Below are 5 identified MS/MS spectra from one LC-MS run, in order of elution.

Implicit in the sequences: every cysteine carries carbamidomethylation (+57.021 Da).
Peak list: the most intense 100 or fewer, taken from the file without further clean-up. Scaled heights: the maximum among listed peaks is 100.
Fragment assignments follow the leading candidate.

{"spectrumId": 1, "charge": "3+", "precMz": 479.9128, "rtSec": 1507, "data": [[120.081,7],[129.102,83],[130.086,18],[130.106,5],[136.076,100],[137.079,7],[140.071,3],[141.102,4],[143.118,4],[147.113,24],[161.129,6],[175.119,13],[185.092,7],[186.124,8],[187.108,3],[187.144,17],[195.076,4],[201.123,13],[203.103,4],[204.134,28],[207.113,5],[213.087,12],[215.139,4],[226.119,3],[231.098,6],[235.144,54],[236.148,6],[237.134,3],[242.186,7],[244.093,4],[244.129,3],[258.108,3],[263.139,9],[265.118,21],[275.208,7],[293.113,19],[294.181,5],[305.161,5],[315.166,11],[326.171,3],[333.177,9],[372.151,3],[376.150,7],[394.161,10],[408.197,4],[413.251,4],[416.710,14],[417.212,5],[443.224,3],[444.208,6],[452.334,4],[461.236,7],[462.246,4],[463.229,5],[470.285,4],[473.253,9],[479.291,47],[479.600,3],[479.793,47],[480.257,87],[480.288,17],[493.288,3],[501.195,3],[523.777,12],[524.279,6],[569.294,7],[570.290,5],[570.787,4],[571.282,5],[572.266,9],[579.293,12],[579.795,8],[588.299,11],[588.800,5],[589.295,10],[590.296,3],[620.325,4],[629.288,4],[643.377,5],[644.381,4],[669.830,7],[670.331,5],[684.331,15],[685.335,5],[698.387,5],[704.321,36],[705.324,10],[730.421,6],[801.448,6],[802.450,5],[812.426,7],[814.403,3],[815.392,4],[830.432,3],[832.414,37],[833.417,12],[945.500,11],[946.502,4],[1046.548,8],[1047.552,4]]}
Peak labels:
* 147.113 = y1 +K
* 204.134 = y2 +G
* 333.177 = y3 +E
* 461.236 = y4 +Q
* 589.295 = y5 +Q
* 704.321 = y6 +D
* 832.414 = y7 +K
* 416.710 = y7(2+)
* 945.500 = y8 +L
* 473.253 = y8(2+)
* 1046.548 = y9 +T
* 523.777 = y9(2+)
* 588.299 = y10(2+) +E
* 669.830 = y11(2+) +Y
* 263.139 = b2 +VY
* 129.102 = y1-H2O
* 130.086 = y1-NH3
* 186.124 = y2-H2O
* 187.108 = y2-NH3
* 315.166 = y3-H2O
* 443.224 = y4-H2O
* 444.208 = y4-NH3
* 571.282 = y5-H2O
* 572.266 = y5-NH3
* 814.403 = y7-H2O
* 815.392 = y7-NH3
* 408.197 = y7-NH3(2+)
* 579.293 = y10-H2O(2+)
* 235.144 = a2
* 187.144 = int(TL-CO)
* 203.103 = int(ET-CO)
* 213.087 = int(ET-H2O)
* 215.139 = int(TL)
* 231.098 = int(ET)
* 242.186 = int(LK)
* 244.093 = int(DQ)
* 244.129 = int(KD)
* 258.108 = int(QE)
* 265.118 = int(YE-CO)
* 293.113 = int(YE)
* 372.151 = int(DQQ)
* 376.150 = int(YET-H2O)
* 394.161 = int(YET)
* 501.195 = int(DQQE)
* 136.076 = imm. Y
* 130.106 = y1-H2O M+1
* 137.079 = imm. Y M+1
* 236.148 = a2 M+1
* 417.212 = y7(2+) M+1
* 524.279 = y9(2+) M+1
* 579.795 = y10-H2O(2+) M+1
* 588.800 = y10(2+) M+1
* 590.296 = y5 M+1
* 670.331 = y11(2+) M+1
* 705.324 = y6 M+1
* 833.417 = y7 M+1
* 946.502 = y8 M+1
* 1047.552 = y9 M+1
What it could be: {"VYETLKDQQEGK": 0.99}
Monoisotopic mass: 1436.7147 Da
Precursor mass error: +1.3 ppm
Source protein: ATP-dependent RNA helicase DDX1 (DDX1, Q92499)
Stretches of unproven order: none

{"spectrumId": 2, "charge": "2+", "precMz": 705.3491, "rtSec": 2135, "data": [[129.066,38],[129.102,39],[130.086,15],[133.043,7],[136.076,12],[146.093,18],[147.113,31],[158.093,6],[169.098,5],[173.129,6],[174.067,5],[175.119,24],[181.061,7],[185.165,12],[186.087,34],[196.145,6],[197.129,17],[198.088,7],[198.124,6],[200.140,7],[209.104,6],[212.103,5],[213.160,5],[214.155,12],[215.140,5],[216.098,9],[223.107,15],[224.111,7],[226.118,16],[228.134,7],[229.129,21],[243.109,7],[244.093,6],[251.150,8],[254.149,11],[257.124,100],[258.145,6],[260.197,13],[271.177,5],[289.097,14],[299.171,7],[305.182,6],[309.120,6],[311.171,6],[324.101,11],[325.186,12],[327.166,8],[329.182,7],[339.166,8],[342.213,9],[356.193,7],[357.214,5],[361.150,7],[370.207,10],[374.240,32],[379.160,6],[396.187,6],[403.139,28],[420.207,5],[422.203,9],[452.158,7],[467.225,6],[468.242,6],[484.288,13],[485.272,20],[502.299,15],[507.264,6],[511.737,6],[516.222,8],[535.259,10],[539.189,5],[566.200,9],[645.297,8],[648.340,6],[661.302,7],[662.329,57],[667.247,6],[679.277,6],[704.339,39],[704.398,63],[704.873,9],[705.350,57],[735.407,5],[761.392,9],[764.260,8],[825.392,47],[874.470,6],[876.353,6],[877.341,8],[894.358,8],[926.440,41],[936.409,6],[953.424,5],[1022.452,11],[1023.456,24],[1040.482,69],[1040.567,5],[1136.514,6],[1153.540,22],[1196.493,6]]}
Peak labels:
* 147.113 = y1 +K
* 260.197 = y2 +I
* 374.240 = y3 +N
* 502.299 = y4 +Q
* 662.329 = y5 +C
* 825.392 = y6 +Y
* 926.440 = y7 +T
* 1040.482 = y8 +N
* 129.066 = b2 +AG
* 257.124 = b3 +Q
* 370.207 = b4 +I
* 129.102 = y1-H2O
* 130.086 = y1-NH3
* 357.214 = y3-NH3
* 484.288 = y4-H2O
* 485.272 = y4-NH3
* 645.297 = y5-NH3
* 1023.456 = y8-NH3
* 511.737 = y8-H2O(2+)
* 467.225 = b5-NH3
* 229.129 = a3
* 342.213 = a4
* 705.350 = prec(2+)
* 158.093 = int(GQ-CO)
* 186.087 = int(GQ)
* 198.088 = int(NT-H2O)
* 200.140 = int(IN-CO)
* 216.098 = int(NT)
* 228.134 = int(IN)
* 243.109 = int(QN)
* 289.097 = int(CQ)
* 299.171 = int(GQI)
* 311.171 = int(INT-H2O)
* 324.101 = int(YC)
* 329.182 = int(INT)
* 356.193 = int(QIN)
* 361.150 = int(NTY-H2O)
* 379.160 = int(NTY)
* 403.139 = int(CQN)
* 452.158 = int(YCQ)
* 516.222 = int(CQNI)
* 539.189 = int(NTYC)
* 566.200 = int(YCQN)
* 133.043 = imm. C(cam)
* 136.076 = imm. Y
What it could be: {"AGQINTYCQNIK": 0.99}
Monoisotopic mass: 1408.6769 Da
Precursor mass error: +4.8 ppm
Source protein: Eukaryotic translation initiation factor 3 subunit H (EIF3H, O15372)
Stretches of unproven order: A1-G2

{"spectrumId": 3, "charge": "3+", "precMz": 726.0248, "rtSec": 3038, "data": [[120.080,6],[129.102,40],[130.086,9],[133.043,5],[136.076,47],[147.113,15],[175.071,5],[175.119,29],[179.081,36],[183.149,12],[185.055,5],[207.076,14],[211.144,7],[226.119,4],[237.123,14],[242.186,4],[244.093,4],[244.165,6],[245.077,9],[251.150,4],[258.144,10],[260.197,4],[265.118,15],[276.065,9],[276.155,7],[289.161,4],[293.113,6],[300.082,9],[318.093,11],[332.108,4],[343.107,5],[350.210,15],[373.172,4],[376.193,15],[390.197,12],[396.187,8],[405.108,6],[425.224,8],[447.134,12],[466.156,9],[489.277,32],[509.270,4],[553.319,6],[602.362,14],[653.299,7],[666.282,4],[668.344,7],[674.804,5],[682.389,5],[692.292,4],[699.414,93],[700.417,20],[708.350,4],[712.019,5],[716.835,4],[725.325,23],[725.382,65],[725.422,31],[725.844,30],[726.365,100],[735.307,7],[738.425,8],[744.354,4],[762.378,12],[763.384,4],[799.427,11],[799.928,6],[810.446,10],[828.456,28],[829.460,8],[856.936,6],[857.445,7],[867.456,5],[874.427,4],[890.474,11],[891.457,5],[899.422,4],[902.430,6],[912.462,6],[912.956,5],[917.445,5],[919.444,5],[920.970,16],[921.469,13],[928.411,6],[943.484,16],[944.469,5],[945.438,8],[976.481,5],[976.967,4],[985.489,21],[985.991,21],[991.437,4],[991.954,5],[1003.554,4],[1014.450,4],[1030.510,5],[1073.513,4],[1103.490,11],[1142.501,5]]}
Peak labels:
* 175.119 = y1 +R
* 289.161 = y2 +N
* 376.193 = y3 +S
* 489.277 = y4 +L
* 602.362 = y5 +I
* 699.414 = y6 +P
* 350.210 = y6(2+)
* 828.456 = y7 +E
* 943.484 = y8 +D
* 799.427 = y13(2+)
* 856.936 = y14(2+) +D
* 920.970 = y15(2+) +Q
* 985.489 = y16(2+) +E
* 207.076 = b1 +[Carbamyl]-Y
* 735.307 = b5
* 945.438 = b7 +PL
* 674.804 = b10(2+) +KCD
* 682.389 = y6-NH3
* 810.446 = y7-H2O
* 912.462 = y15-NH3(2+)
* 976.481 = y16-H2O(2+)
* 928.411 = b7-NH3
* 666.282 = b10-NH3(2+)
* 179.081 = a1
* 917.445 = a7
* 183.149 = int(PL-CO)
* 211.144 = int(PL)
* 242.186 = int(LK)
* 244.093 = int(QD)
* 245.077 = int(DE)
* 276.065 = int(CD)
* 405.108 = int(CDE)
* 133.043 = imm. C(cam)
* 136.076 = imm. Y
* 700.417 = y6 M+1
* 799.928 = y13(2+) M+1
* 829.460 = y7 M+1
* 857.445 = y14(2+) M+1
* 912.956 = y15-NH3(2+) M+1
* 921.469 = y15(2+) M+1
* 985.991 = y16(2+) M+1
What it could be: {"[Carbamyl]-YEQDRPLKCDEPILSNR": 0.99}
Monoisotopic mass: 2175.0379 Da
Precursor mass error: +6.8 ppm
Source protein: Phosphatidylethanolamine-binding protein 1 (PEBP1, P30086)
Stretches of unproven order: P6-L7, K8-C9

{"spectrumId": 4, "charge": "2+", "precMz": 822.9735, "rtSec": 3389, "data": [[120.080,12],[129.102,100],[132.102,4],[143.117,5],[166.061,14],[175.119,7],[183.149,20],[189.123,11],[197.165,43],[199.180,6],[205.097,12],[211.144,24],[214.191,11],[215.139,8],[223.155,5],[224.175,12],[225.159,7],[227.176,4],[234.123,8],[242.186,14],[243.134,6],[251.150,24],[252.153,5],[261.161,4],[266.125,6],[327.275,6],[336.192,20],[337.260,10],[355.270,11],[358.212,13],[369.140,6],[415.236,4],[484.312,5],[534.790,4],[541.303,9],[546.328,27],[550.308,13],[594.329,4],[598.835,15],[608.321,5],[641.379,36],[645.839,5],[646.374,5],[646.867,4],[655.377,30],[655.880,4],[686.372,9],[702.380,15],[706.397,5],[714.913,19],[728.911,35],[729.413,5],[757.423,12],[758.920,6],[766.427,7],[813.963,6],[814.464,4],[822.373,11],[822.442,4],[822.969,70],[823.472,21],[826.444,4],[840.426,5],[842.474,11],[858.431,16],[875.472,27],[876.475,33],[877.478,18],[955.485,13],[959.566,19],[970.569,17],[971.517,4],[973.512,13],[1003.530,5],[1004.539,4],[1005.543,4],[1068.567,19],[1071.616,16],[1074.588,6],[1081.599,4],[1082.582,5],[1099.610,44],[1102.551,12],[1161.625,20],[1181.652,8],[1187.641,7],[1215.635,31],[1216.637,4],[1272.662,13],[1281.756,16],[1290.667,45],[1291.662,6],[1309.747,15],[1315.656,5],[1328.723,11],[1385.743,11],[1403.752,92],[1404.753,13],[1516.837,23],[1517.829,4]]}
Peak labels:
* 132.102 = y1 +I
* 189.123 = y2 +G
* 336.192 = y3 +F
* 546.328 = y5 +PL
* 959.566 = y8 +RKE
* 1074.588 = y9 +D
* 1161.625 = y10 +S
* 1290.667 = y11 +E
* 645.839 = y11(2+)
* 1403.752 = y12 +L
* 702.380 = y12(2+)
* 1516.837 = y13 +I
* 758.920 = y13(2+)
* 242.186 = b2 +KI
* 355.270 = b3 +L
* 484.312 = b4 +E
* 686.372 = b6 +SD
* 842.474 = b7 +R
* 970.569 = b8 +K
* 1099.610 = b9 +E
* 550.308 = b9(2+)
* 598.835 = b10(2+) +P
* 1309.747 = b11 +L
* 655.377 = b11(2+)
* 728.911 = b12(2+) +F
* 757.423 = b13(2+) +G
* 1272.662 = y11-H2O
* 1385.743 = y12-H2O
* 224.175 = b2-H2O
* 225.159 = b2-NH3
* 337.260 = b3-H2O
* 1081.599 = b9-H2O
* 1082.582 = b9-NH3
* 541.303 = b9-H2O(2+)
* 646.374 = b11-H2O(2+)
* 646.867 = b11-NH3(2+)
* 214.191 = a2
* 327.275 = a3
* 1071.616 = a9
* 1281.756 = a11
* 813.963 = prec-H2O(2+)
* 822.969 = prec(2+)
* 183.149 = int(PL-CO)
* 199.180 = int(IL-CO)
* 205.097 = int(FG)
* 211.144 = int(PL)
* 215.139 = int(LE-CO)
* 227.176 = int(IL)
* 243.134 = int(LE)
* 261.161 = int(LF)
* 358.212 = int(PLF)
* 415.236 = int(PLFG)
* 120.080 = imm. F
* 655.880 = b11(2+) M+1
* 729.413 = b12(2+) M+1
* 814.464 = prec-H2O(2+) M+1
* 823.472 = prec(2+) M+1
* 1291.662 = y11 M+1
* 1404.753 = y12 M+1
* 1517.829 = y13 M+1
What it could be: {"KILESDRKEPLFGI": 0.99}
Monoisotopic mass: 1643.9247 Da
Precursor mass error: +4.7 ppm
Source protein: Carbamoyl-phosphate synthase [ammonia], mitochondrial (CPS1, P31327)
Stretches of unproven order: none

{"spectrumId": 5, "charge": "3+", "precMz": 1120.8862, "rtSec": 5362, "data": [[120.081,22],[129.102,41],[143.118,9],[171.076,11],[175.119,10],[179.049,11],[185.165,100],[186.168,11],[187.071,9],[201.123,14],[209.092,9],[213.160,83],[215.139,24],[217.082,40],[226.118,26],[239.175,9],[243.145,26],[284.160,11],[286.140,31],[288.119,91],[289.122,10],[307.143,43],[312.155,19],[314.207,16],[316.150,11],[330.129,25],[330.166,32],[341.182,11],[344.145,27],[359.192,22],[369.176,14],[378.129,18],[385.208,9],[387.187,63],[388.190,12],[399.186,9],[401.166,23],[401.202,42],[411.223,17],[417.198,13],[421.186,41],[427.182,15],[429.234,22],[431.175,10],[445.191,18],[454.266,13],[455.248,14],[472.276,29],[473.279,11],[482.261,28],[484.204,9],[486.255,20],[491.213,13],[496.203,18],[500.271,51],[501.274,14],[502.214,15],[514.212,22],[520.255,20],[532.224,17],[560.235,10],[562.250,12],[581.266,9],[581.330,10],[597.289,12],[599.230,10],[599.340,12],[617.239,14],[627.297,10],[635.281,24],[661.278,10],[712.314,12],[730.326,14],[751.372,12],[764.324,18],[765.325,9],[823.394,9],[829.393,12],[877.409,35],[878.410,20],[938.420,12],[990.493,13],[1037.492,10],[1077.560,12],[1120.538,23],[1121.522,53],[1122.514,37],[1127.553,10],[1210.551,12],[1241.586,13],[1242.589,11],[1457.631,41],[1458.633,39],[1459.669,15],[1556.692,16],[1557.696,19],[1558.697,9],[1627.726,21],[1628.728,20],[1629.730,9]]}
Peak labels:
* 179.049 = y1 +C
* 307.143 = y2 +K
* 421.186 = y3 +N
* 520.255 = y4 +V
* 635.281 = y5 +D
* 764.324 = y6 +E
* 877.409 = y7 +L
* 990.493 = y8 +I
* 1127.553 = y9 +H
* 1241.586 = y10 +N
* 213.160 = b2 +VL
* 314.207 = b3 +T
* 429.234 = b4 +D
* 500.271 = b5 +A
* 599.340 = b6 +V
* 829.393 = b8 +DD
* 411.223 = b4-H2O
* 482.261 = b5-H2O
* 581.330 = b6-H2O
* 185.165 = a2
* 472.276 = a5
* 286.140 = int(DAV)
* 288.119 = int(TDA)
* 312.155 = int(LTD-H2O)
* 316.150 = int(SID)
* 330.129 = int(VDD)
* 330.166 = int(LTD)
* 344.145 = int(DDI)
* 378.129 = int(DDF)
* 387.187 = int(TDAV)
* 401.166 = int(DAVD)
* 401.202 = int(LTDA)
* 417.198 = int(DITS)
* 431.175 = int(SIDD)
* 445.191 = int(DDIT)
* 491.213 = int(IDDF)
* 120.081 = imm. F
* 186.168 = a2 M+1
* 289.122 = int(TDA) M+1
* 388.190 = int(TDAV) M+1
* 473.279 = a5 M+1
* 501.274 = b5 M+1
* 765.325 = y6 M+1
* 878.410 = y7 M+1
* 1242.589 = y10 M+1
What it could be: {"VLTDAVDDITSIDDFLAVSENHILEDVNKC": 0.99}
Monoisotopic mass: 3359.6079 Da
Precursor mass error: +8.6 ppm
Source protein: Catenin alpha-1 (CTNNA1, P35221)
Stretches of unproven order: V1-L2, I9-E20

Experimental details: Species sampled: Homo sapiens. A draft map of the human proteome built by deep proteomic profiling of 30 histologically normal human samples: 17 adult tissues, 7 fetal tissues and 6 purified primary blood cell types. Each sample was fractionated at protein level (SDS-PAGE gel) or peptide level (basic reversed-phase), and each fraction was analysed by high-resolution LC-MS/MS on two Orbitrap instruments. Experimental condition: clinical group: histologically normal; time: fetal; material: liver; extract: basic reversed-phase peptide fractionation; method: basic reversed-phase fractionation, LTQ Orbitrap Elite; fraction: 35. Fragment ions were generated by HCD.